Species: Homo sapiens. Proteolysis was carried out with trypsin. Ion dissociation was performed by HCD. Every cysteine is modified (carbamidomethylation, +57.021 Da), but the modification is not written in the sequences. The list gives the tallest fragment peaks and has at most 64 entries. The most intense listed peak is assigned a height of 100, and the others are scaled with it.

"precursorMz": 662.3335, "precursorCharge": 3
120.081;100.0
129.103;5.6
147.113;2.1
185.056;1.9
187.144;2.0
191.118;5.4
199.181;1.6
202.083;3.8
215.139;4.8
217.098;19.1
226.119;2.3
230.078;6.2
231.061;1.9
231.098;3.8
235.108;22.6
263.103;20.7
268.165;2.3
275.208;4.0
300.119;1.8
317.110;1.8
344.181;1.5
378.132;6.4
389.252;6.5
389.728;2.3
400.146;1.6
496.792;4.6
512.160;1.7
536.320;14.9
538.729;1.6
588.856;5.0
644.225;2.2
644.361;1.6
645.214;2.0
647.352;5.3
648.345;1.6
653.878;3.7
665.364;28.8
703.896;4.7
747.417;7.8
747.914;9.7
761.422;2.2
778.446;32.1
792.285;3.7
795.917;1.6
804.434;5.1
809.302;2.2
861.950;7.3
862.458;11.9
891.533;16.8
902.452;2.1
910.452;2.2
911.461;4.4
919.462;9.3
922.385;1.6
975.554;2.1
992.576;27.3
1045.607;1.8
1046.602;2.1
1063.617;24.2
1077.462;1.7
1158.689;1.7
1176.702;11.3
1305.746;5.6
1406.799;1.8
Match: FDDNSTELATLIEFNKK
Certainty: 99%
Calculated mass: 1983.9789 Da
Precursor mass error: -0.1 ppm
Share of listed intensity explained: 88%
Backbone bonds with an ion: 16 of 16
Protein match: Phospholipase B1, membrane-associated (PLB1, Q6P1J6)
Protein positions: 587-603
Neutral mass: 1983.979 Da
Residues whose order the peaks leave open: none
Peak labels: 120.081 [immonium F], 778.446 [y6], 665.364 [y5], 992.576 [y8], 1063.617 [y9], 235.108 [a2], 263.103 [b2], 891.533 [y7], 536.320 [y4], 862.458 [y15^2+ isotope], 1176.702 [y10], 747.914 [y13^2+ isotope], 919.462 [y16^2+], 747.417 [y13^2+], 861.950 [y15^2+], 389.252 [y3], 378.132 [b3], 230.078 [DN internal], 129.103 [y1-H2O], 1305.746 [y11], 647.352 [y5-H2O], 804.434 [y14^2+], 588.856 [y10^2+], 215.139 [TL internal], 703.896 [y12^2+], 496.792 [y8^2+], 275.208 [y2], 202.083 [NS internal], 231.098 [TE internal], 389.728 [y6^2+], 809.302 [b7], 761.422 [y6-NH3], 910.452 [y16-H2O^2+], 1046.602 [y9-NH3], 975.554 [y8-NH3], 147.113 [y1], 187.144 [TL-CO internal], 231.061 [DD internal], 1406.799 [y12], 1045.607 [y9-H2O], 317.110 [DNS internal], 1158.689 [y10-H2O], 922.385 [b8], 795.917 [y14-NH3^2+], 344.181 [TEL internal]